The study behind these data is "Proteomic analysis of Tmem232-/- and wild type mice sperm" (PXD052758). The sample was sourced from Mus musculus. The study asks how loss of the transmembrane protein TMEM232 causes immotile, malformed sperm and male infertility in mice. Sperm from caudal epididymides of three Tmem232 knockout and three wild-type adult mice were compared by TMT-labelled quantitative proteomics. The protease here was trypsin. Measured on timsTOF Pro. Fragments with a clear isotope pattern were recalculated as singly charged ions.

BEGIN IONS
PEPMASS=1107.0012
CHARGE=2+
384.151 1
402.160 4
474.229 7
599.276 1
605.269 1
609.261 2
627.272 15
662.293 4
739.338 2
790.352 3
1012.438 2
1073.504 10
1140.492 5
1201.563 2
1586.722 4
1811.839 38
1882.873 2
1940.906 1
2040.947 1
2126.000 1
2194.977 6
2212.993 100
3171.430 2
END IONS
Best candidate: GDTGAPGAP[Oxidation]GSQGAP[Oxidation]GLQGMP[Oxidation]GER [very weak]
Measured neutral mass: 2211.988 Da
Ion assignments:
* 384.151 = b5-H2O
* 402.160 = b5
* 474.229 = y4
* 599.276 = a8
* 605.269 = y5
* 609.261 = b8-H2O
* 627.272 = b8
* 662.293 = y6
* 790.352 = y7
* 1012.438 = b12
* 1073.504 = y10
* 1140.492 = b14
* 1201.563 = y12
* 1586.722 = y16
* 1811.839 = y19
* 1882.873 = y20
* 2040.947 = y22
* 2212.993 = parent